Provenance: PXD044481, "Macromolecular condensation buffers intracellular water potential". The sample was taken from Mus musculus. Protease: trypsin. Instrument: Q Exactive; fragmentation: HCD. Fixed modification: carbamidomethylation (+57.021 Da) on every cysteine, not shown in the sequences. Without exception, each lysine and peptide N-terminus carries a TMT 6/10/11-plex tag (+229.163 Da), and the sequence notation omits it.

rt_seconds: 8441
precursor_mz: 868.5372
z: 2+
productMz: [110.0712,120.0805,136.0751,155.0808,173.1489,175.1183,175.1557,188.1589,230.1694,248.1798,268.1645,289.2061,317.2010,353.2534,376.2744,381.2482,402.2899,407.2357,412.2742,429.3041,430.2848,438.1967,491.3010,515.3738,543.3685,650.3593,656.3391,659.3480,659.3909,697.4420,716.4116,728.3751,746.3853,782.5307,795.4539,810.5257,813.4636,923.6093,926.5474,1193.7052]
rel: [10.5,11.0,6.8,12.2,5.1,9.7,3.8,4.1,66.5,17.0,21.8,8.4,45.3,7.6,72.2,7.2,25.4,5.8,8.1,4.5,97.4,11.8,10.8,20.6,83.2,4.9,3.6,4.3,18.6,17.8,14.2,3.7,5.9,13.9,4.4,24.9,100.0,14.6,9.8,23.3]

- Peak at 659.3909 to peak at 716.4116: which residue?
  The gap comes to 57.0207. The residue that fits is glycine (G), residue mass 57.0215.

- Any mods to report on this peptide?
  Nope.

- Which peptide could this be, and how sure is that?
  SLLPGLLPGPADK
Estimated probability: 99%

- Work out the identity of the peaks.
  y1 at 376.2744 | y2 at 491.3010 | y4 at 659.3909 | y5 at 716.4116 | y6 at 813.4636 | y6(2+) at 407.2357 | y7 at 926.5474 | y10 at 1193.7052 | b1 at 317.2010 | b2 at 430.2848 | b3 at 543.3685 | b5 at 697.4420 | b6 at 810.5257 | b7 at 923.6093 | y6-H2O at 795.4539 | b2-H2O at 412.2742 | a1 at 289.2061 | a2 at 402.2899 | a3 at 515.3738 | a6 at 782.5307 | int PG at 155.0808 | int LPG at 268.1645 | int LLPG at 381.2482 | int PGPAD at 438.1967 | tag ion at 230.1694

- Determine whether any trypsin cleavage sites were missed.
  The peptide contains none.

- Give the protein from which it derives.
  Enhancer of mRNA-decapping protein 4 (Edc4, Q3UJB9), residues 683 to 695.

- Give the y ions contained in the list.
  y1, y2, y4, y5, y6, y7 and y10.